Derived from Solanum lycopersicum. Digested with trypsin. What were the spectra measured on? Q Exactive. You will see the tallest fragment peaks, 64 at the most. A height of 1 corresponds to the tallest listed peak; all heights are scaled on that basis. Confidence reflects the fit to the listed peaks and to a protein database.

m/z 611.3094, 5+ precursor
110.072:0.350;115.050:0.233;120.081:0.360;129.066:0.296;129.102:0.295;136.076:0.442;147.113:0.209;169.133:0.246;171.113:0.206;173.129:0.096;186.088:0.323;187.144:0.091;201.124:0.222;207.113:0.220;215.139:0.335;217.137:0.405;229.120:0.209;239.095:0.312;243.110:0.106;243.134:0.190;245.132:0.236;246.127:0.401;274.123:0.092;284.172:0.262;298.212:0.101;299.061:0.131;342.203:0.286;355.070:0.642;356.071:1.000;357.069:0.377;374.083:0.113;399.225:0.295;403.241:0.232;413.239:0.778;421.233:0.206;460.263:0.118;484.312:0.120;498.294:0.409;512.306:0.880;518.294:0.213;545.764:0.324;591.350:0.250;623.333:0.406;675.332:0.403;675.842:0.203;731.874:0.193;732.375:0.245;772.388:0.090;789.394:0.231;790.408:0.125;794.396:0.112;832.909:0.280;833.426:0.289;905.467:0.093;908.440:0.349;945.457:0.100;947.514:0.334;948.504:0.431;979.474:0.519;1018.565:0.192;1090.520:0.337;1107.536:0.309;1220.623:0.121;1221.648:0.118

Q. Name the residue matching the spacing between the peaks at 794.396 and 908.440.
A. The gap is 114.044, which matches asparagine (N), residue mass 114.043.

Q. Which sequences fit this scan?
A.
1) IMIHQPLGGAQGGQSDIEIQANEMLHHK, probability 0.99

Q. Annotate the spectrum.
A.
y8	979.474
b5	623.333
a2	217.137
y11++	675.332
imm. H	110.072
y7	908.440
y9-NH3	1090.520
b9	947.514
y9-NH3++	545.764
int. GGA	186.088
y9	1107.536
y1-H2O	129.102
y14++	832.909
y2	284.172
y12++ M+1	732.375
b2	245.132
y13++	789.394
y1	147.113
y3	421.233
y12++	731.874
y10	1220.623
y6	794.396
int. QGG	243.110

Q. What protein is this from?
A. ATP-dependent Clp protease proteolytic subunit (clpP2, Q93YH0), residues 212 to 239.

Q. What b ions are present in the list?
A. b2, b5 and b9.